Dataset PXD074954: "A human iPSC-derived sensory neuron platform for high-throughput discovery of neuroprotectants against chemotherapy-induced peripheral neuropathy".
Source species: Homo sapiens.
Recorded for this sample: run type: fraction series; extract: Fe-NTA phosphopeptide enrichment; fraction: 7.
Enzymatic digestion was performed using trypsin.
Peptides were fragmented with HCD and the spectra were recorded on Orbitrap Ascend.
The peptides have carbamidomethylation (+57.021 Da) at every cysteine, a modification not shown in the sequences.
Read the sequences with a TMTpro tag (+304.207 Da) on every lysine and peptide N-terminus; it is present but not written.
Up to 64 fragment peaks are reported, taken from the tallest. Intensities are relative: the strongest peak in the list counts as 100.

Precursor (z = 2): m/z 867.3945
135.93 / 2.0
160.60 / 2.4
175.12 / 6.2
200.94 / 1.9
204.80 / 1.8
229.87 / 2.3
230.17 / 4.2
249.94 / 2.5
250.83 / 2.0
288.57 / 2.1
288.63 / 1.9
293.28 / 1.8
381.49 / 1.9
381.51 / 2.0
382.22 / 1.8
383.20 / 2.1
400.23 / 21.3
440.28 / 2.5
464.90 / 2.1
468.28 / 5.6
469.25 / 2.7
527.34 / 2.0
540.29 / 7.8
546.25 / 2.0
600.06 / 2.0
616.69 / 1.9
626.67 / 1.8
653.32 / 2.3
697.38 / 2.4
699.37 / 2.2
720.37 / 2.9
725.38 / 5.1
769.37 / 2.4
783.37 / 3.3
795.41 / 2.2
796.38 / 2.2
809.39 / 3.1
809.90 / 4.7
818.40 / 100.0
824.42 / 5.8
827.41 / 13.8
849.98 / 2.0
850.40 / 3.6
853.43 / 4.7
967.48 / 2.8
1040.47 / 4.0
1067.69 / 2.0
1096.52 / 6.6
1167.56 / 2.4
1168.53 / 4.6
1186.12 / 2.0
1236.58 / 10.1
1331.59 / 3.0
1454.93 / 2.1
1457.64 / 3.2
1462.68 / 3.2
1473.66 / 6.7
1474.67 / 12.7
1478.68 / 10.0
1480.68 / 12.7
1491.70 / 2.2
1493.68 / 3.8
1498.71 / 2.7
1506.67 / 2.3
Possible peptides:
  YQEQGGEAS(+79.97)PQR, probability 99%
PTMs: phosphorylation on S9
Formula: C63[13C]7H110N19[15N]2O28P
Share of listed intensity explained: 56%
Protein: Drebrin-like protein (DBNL, Q9UJU6)
Position in protein: 224-235
Order taken from the database: Q2-E3, P10-Q11
Peak assignments:
135.93 / 2.0 ?
160.60 / 2.4 ?
175.12 / 6.2 y1
200.94 / 1.9 ?
204.80 / 1.8 ?
229.87 / 2.3 ?
230.17 / 4.2 ?
249.94 / 2.5 ?
250.83 / 2.0 ?
288.57 / 2.1 ?
288.63 / 1.9 ?
293.28 / 1.8 ?
381.49 / 1.9 ?
381.51 / 2.0 ?
382.22 / 1.8 y3-H2O
383.20 / 2.1 y3-NH3
400.23 / 21.3 y3
440.28 / 2.5 a1
464.90 / 2.1 ?
468.28 / 5.6 b1
469.25 / 2.7 y4-H3PO4
527.34 / 2.0 ?
540.29 / 7.8 y5-H3PO4
546.25 / 2.0 ?
600.06 / 2.0 ?
616.69 / 1.9 ?
626.67 / 1.8 ?
653.32 / 2.3 ?
697.38 / 2.4 a3
699.37 / 2.2 ?
720.37 / 2.9 ?
725.38 / 5.1 b3
769.37 / 2.4 ?
783.37 / 3.3 y8-H3PO4
795.41 / 2.2 ?
796.38 / 2.2 ?
809.39 / 3.1 ?
809.90 / 4.7 ?
818.40 / 100.0 prec-H3PO4²⁺
824.42 / 5.8 ?
827.41 / 13.8 ?
849.98 / 2.0 ?
850.40 / 3.6 ?
853.43 / 4.7 b4
967.48 / 2.8 b6
1040.47 / 4.0 y10-H3PO4
1067.69 / 2.0 ?
1096.52 / 6.6 b7
1167.56 / 2.4 b8
1168.53 / 4.6 y11-H3PO4
1186.12 / 2.0 ?
1236.58 / 10.1 b9-H3PO4
1331.59 / 3.0 ?
1454.93 / 2.1 ?
1457.64 / 3.2 ?
1462.68 / 3.2 ?
1473.66 / 6.7 ?
1474.67 / 12.7 ?
1478.68 / 10.0 ?
1480.68 / 12.7 ?
1491.70 / 2.2 ?
1493.68 / 3.8 ?
1498.71 / 2.7 ?
1506.67 / 2.3 ?